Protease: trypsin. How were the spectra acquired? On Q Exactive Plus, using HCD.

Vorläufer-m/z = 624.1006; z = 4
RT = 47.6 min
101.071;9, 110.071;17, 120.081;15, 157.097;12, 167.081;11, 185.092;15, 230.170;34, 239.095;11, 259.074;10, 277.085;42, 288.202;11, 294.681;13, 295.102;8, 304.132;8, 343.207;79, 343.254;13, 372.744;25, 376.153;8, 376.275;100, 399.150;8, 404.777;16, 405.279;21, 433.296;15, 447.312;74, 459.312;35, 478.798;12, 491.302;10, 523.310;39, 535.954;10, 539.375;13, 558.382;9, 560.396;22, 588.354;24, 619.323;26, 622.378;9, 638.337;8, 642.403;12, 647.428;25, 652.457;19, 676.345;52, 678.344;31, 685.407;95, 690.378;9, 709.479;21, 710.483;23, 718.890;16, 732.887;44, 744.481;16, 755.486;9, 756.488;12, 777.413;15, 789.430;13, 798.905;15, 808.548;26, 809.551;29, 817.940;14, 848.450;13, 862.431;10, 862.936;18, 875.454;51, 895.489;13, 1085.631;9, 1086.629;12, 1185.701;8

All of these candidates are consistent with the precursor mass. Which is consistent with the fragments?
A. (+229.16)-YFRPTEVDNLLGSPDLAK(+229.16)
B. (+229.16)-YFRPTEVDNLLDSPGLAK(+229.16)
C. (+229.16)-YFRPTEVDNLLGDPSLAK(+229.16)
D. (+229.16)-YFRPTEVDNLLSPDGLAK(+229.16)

C, that is, (+229.16)-YFRPTEVDNLLGDPSLAK(+229.16). Ion types: b and y; matched: 8 for A, 7 for B, 12 for C and 7 for D.

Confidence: 0.99
Annotation: y1 +K(+229.16) 376.275, y2 +A 447.312, y3 +L 560.396, y4 +S 647.428, y5 +P 744.481, y5(2+) 372.744, b8(2+) 619.323, b9(2+) +N 676.345, b10(2+) +L 732.887, b11(2+) +L 789.430, b12(2+) +G 817.940, b13(2+) +D 875.454, F immonium 120.081, cleaved tag 230.170
Probably mixed in: (+229.16)-LPVIGVM(+15.99)EVPPDK(+229.16) (3+, m/z 623.37): y2 491.302, b3 539.375, y3 588.354, b4 652.457, y4 685.407, b5 709.479, b6 808.548